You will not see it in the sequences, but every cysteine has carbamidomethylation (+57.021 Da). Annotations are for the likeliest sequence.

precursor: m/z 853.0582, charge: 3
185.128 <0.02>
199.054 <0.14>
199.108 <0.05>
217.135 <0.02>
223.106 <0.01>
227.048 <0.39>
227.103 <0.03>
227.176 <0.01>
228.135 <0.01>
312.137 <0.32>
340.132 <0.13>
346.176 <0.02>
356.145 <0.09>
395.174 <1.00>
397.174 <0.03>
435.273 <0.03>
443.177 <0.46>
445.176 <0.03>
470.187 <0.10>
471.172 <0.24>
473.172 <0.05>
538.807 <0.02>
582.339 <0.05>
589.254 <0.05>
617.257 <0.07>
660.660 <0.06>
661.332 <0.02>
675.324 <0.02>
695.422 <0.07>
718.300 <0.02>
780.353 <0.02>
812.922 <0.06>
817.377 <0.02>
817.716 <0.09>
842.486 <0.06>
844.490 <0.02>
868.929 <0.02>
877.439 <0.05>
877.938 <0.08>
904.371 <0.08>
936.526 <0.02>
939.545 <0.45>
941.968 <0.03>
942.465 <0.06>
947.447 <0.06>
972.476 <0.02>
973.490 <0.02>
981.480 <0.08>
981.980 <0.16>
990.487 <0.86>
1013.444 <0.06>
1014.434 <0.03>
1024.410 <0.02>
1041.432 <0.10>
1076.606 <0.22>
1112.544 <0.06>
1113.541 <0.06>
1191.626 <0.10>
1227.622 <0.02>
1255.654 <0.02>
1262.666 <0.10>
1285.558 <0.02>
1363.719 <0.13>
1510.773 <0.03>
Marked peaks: 356.145 is internal PEE, 435.273 is y3, 470.187 is internal PEEN, 538.807 is y8 2+, 582.339 is y4, 617.257 is internal PEENF, 695.422 is y5, 718.300 is internal PEENFT, 812.922 is y13 2+, 842.486 is y6, 868.929 is y14-NH3 2+, 877.439 is y14 2+, 877.938 is y14 2+ iso1, 939.545 is y7, 941.968 is y15 2+, 942.465 is y15 2+ iso1, 981.480 is y16-H2O 2+, 981.980 is y16-NH3 2+, 990.487 is y16 2+, 1076.606 is y8, 1112.544 is y18 2+, 1191.626 is y9, 1262.666 is y10, 1363.719 is y11, 1510.773 is y12
Proposed peptides:
1. (+42.01)-CMLMPEENFTADHPFLFFIR (0.99)
Molecular formula: C118H169N27O31S3
Theoretical neutral mass: 2556.1640 Da
Cleavages seen: 15 of 19
Precursor neutral mass: 2556.153 Da
Residues the ladder does not order: C1-M2, L3-M4, F18-R20

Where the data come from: Sample organism: Homo sapiens. Experimental condition: run type: fraction series; strain: Hep3B; material: cells; health: hepatocellular carcinoma; method: Q Exactive, data-dependent LC-MS/MS; fraction: fraction 18. Fragmentation was done with HCD.